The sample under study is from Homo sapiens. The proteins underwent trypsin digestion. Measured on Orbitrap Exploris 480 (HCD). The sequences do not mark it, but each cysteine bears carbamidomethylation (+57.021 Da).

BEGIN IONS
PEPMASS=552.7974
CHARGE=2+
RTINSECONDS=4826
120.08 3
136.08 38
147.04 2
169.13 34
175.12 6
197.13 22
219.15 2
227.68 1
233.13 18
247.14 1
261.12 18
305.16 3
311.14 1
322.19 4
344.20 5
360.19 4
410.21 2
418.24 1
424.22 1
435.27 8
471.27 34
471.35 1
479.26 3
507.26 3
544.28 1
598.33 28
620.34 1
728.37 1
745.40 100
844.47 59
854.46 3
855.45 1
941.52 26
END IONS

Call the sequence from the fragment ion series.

The neutral mass of the precursor (m/z 552.7974, 2+) is 1103.580 Da.

From the C-terminus, the y series, with water plus one proton (19.018) as its origin:
y1 175.12: +156.10 = R
y2 322.19: +147.07 = F
y3 435.27: +113.08 = L/I
y4 598.33: +163.06 = Y
y5 745.40: +147.07 = F
y6 844.47: +99.07 = V
y7 941.52: +97.05 = P
Step from the final y ion to the whole peptide (MH+): 163.07 = Y

b series, N-terminal end first, starting from the mass of a proton (1.007):
b2 261.12: +260.11 = a gap, perhaps L/I + M(+15.99), or P + Y
b3 360.19: +99.07 = V
b4 507.26: +147.07 = F

Result: YPVFYLFR, 1103.580 Da (calculated). The mass differences alone cannot distinguish L from I.

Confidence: firm
Peaks accounted for: imm F at 120.08, imm Y at 136.08, int. PV-CO at 169.13, y1 at 175.12, int. PV at 197.13, int. VF-CO at 219.15, a2 at 233.13, int. VF at 247.14, b2 at 261.12, y2-NH3 at 305.16, int. FY at 311.14, y2 at 322.19, int. PVF at 344.20, b3 at 360.19, int. VFY at 410.21, y3-NH3 at 418.24, int. FYL at 424.22, y3 at 435.27, y7²⁺ at 471.27, a4 at 479.26, b4 at 507.26, p-NH3²⁺ at 544.28, y4 at 598.33, int. PVFYL at 620.34, y5-NH3 at 728.37, y5 at 745.40, y6 at 844.47, y7 at 941.52